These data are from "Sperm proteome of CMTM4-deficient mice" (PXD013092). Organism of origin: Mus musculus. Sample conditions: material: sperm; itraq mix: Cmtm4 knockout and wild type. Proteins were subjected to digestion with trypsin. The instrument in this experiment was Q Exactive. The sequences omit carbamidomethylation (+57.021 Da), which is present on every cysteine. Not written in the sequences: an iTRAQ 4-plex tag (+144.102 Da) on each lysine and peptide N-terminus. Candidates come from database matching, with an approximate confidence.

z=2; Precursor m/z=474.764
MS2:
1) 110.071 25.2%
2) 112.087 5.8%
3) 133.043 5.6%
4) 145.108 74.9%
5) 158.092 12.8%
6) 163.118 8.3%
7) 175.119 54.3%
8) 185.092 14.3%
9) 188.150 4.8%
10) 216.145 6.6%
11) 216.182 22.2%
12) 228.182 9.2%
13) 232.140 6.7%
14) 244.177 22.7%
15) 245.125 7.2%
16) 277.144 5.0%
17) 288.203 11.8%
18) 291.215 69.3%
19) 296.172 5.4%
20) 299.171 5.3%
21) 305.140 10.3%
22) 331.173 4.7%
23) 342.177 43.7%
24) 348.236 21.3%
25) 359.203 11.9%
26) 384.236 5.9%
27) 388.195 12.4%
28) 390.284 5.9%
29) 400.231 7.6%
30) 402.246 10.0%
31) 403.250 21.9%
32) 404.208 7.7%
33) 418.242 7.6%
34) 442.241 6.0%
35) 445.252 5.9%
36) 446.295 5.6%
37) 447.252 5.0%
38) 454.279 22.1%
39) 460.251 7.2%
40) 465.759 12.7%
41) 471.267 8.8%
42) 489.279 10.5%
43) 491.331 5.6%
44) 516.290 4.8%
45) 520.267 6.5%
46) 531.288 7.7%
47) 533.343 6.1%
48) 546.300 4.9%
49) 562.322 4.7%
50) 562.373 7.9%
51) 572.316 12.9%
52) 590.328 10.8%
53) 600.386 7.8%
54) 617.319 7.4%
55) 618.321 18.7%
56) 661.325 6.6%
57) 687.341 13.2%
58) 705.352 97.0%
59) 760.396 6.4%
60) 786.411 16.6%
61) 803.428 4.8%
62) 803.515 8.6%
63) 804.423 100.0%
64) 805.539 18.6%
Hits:
1) VSSATPSR - 99%
Calculated monoisotopic mass: 947.5158 Da
Bond coverage: 6 of 7
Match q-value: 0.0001
Organism: Mus musculus
Measured neutral mass: 947.513 Da
Order not fixed by the main ion series: P6-S7
Ion assignments:
  112.087 imm R-NH3
  145.108 whole tag
  158.092 y1-NH3
  175.119 y1
  216.182 a1
  244.177 b1
  245.125 y2-NH3
  342.177 y3-NH3
  359.203 y3
  400.231 b3-H2O
  418.242 b3
  442.241 y4-H2O
  460.251 y4
  465.759 p-H2O^2
  471.267 b4-H2O
  489.279 b4
  531.288 y5
  572.316 b5-H2O
  590.328 b5
  618.321 y6
  687.341 y7-H2O
  705.352 y7